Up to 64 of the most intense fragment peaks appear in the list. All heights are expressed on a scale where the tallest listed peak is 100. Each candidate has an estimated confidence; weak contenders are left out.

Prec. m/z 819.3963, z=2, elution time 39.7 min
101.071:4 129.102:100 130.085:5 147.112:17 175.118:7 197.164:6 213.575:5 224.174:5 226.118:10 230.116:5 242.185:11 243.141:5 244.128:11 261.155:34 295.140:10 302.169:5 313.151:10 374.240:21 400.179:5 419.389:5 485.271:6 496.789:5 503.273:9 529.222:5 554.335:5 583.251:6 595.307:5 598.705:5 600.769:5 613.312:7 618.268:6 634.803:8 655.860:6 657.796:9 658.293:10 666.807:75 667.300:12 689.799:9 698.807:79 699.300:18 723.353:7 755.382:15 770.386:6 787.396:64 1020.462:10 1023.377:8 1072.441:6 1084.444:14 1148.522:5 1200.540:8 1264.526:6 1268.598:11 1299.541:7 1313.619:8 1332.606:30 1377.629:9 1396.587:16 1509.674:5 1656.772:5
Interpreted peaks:
101.071 imm Q
129.102 y1-H2O
130.085 y1-NH3
147.112 y1
224.174 b2-H2O
242.185 b2
243.141 y2-H2O
244.128 y2-NH3
261.155 y2
295.140 internal-PSQ-H2O
313.151 internal-PSQ
374.240 y3
400.179 internal-PSQS
485.271 y4-H2O
503.273 y4
529.222 internal-PSQSE
554.335 b5
666.807 y12-CH4SO++
689.799 y12-H2O++
698.807 y12++
770.386 b7
787.396 parent-CH4SO++
1020.462 y9-CH4SO
1084.444 y9
1148.522 y10-CH4SO
1200.540 b11-CH4SO
1264.526 b11
1299.541 y11
1332.606 y12-CH4SO
1377.629 b12
1396.587 y12
1509.674 y13
Hits:
  KLPSQSEM[Oxidation]M[Oxidation]AEINK	0.99
Formula: C67H116N18O25S2; Monoisotopic mass: 1636.7800 Da; Share of listed intensity explained: 75%; Cleavages seen: 9 of 13; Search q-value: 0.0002; Protein match: Flavin-containing monooxygenase 5 (Fmo5, P97872); Residues: 398-411; Taxon: Mus musculus; Neutral mass: 1636.778 Da; Order not fixed by the main ion series: S4-Q5, S6-E7, M8-A10

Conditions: The sample was prepared from Mus musculus. Sample conditions: genotype: wild type; material: bladder; extract: integral membrane fraction (carbonate-extracted); time: adult. Digestion was done with trypsin.